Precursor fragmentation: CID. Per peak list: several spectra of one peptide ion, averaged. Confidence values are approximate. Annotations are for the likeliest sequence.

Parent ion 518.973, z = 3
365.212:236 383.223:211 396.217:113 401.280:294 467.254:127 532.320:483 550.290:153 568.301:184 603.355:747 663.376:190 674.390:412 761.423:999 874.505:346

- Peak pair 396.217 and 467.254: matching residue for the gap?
  The residue mass of alanine (A) is 71.037, which matches the gap of 71.037.

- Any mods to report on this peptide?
  None to report.

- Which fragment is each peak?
  401.280  y3+ +LLR
532.320  y4+ +M
603.355  y5+ +A
674.390  y6+ +A
761.423  y7+ +S
874.505  y8+ +L
396.217  b4+
467.254  b5+ +A
568.301  b6+ +T
550.290  b6-H2O+
663.376  b7-H2O+
383.223  int. PLAT

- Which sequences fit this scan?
  1. ANPLATILSAAMLLR (99%)

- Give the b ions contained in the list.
  b4, b5 and b6.

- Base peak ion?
  Identity of m/z 761.423: y7+ - the last 7 residues (SAAMLLR), charge 1+.

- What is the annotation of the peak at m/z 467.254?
  The peak at m/z 467.254 is b5+: the first 5 residues (ANPLA), charge 1+.

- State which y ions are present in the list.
  y3, y4, y5, y6, y7 and y8.